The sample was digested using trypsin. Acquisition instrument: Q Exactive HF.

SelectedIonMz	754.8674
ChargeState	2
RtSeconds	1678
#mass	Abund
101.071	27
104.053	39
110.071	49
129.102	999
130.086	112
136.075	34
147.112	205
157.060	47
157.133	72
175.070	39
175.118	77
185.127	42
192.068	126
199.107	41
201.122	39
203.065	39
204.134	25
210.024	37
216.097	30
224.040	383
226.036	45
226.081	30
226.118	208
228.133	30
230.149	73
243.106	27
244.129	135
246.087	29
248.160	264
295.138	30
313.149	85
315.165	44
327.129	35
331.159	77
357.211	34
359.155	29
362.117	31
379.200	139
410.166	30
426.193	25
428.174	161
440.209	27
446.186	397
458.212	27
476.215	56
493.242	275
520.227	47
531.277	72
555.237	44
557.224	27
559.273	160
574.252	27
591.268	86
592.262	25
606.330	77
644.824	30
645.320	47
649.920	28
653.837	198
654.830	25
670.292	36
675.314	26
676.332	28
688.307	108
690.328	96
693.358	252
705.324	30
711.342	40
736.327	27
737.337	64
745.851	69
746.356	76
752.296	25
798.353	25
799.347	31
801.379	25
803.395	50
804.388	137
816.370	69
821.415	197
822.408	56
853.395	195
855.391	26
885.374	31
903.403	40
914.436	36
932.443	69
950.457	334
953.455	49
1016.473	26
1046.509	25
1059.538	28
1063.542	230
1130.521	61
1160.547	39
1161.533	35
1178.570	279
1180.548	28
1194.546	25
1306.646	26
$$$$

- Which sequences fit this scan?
  SDKDLEQSINMTK
Assignment confidence: secure, 99%

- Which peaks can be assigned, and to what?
  129.102 = y1-H2O; 446.186 = b4; 950.457 = y8; 1178.570 = y10; 493.242 = y4; 248.160 = y2; 693.358 = y6; 1063.542 = y9; 147.112 = y1; 653.837 = y11^2; 821.415 = y7; 428.174 = b4-H2O; 559.273 = b5; 379.200 = y3; 804.388 = y7-NH3; 244.129 = int(DK); 130.086 = y1-NH3; 688.307 = b6; 313.149 = b3-H2O; 606.330 = y5; 331.159 = b3; 746.356 = prec-NH3^2; 230.149 = y2-H2O; 531.277 = a5; 745.851 = prec-H2O^2; 816.370 = b7; 932.443 = y8-H2O; 1130.521 = b10; 476.215 = y4-NH3; 645.320 = y11-NH3^2; 315.165 = int(SIN); 711.342 = y12^2; 903.403 = b8; 201.122 = int(SI); 175.070 = a2; 203.065 = b2; 104.053 = imm. M; 1160.547 = y10-H2O; 1161.533 = y10-NH3; 357.211 = int(KDL); 799.347 = b7-NH3; 216.097 = int(QS); 644.824 = y11-H2O^2; 228.133 = int(IN); 359.155 = int(DKD); 676.332 = y6-NH3; 101.071 = imm. Q; 798.353 = b7-H2O; 1046.509 = y9-NH3